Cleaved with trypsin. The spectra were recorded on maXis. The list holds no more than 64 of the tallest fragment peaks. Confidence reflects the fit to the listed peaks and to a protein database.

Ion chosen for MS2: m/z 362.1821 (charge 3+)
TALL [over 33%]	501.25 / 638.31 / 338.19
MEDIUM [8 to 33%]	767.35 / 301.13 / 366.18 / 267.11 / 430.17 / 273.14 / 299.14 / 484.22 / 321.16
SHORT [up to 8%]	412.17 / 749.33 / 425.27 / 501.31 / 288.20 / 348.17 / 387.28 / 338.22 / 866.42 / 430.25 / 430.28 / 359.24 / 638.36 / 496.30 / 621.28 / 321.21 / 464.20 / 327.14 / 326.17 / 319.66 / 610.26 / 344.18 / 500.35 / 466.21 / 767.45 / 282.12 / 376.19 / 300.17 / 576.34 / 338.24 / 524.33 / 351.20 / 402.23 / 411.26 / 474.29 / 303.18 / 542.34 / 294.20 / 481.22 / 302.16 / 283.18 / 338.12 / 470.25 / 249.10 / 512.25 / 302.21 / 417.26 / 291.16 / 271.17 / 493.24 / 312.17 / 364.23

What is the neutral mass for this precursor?
It is 1083.524 Da, since (m/z − 1.00728) × 3 gives that value.

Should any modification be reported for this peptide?
Negative.

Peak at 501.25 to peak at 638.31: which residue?
The difference is 137.06, which corresponds to histidine (H), residue mass 137.06.

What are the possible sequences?
  AFVEHYYR (prob. 99%)

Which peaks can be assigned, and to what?
338.19 (y2); 501.25 (y3); 638.31 (y4); 319.66 (y4(2+)); 767.35 (y5); 866.42 (y6); 321.16 (y2-NH3); 484.22 (y3-NH3); 621.28 (y4-NH3); 300.17 (b3-H2O); 267.11 (internal EH); 273.14 (internal HY-CO); 299.14 (internal YY-CO); 301.13 (internal HY); 327.14 (internal YY); 348.17 (internal VEH-H2O); 366.18 (internal VEH); 376.19 (internal FVE); 412.17 (internal EHY-H2O); 430.17 (internal EHY)

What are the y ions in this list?
y2, y3, y4, y5 and y6.

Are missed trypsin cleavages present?
Count: 0.